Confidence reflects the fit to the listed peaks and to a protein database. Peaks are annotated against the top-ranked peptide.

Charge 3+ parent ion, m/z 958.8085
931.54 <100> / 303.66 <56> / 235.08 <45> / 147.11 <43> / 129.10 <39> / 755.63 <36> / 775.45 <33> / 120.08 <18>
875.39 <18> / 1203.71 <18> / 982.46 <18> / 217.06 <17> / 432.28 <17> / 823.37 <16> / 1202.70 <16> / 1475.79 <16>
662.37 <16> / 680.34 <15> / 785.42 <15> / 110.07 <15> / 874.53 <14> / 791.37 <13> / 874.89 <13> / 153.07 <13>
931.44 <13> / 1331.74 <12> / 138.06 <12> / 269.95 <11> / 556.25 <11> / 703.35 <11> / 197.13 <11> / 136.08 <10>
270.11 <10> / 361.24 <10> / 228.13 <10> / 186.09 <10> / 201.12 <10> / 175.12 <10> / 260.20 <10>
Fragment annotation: 147.11 (y1), 260.20 (y2), 361.24 (y3), 432.28 (y4), 662.37 (y6), 775.45 (y7), 874.53 (y8), 931.54 (y9), 1202.70 (y12), 1331.74 (y13), 1475.79 (y15), 235.08 (b2), 129.10 (y1-H2O), 217.06 (b2-H2O), 791.37 (b8-CH4SO), 270.11 (GPD internal), 110.07 (imm H), 120.08 (imm F), 1203.71 (y12 M+1)
Rank 1: M(ox)STGPDIHHFIM(ox)GSEGTLGVITEATIK
Probability correct: 90%
Modifications: oxidation on M1 and oxidation on M12
Mass error: +3.4 ppm
Source protein: Alkyldihydroxyacetonephosphate synthase, peroxisomal (AGPS, O00116)
Location: 354-380
Protein's organism: Homo sapiens
Neutral mass: 2873.404 Da

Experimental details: Recorded for this sample: material: SDS-PAGE gel band of immunoprecipitate; treatment: immunoprecipitation with monoclonal antibody; extract: antibody pull-down, in-gel digest. The peptides come from proteins digested with trypsin. Fragmentation by HCD.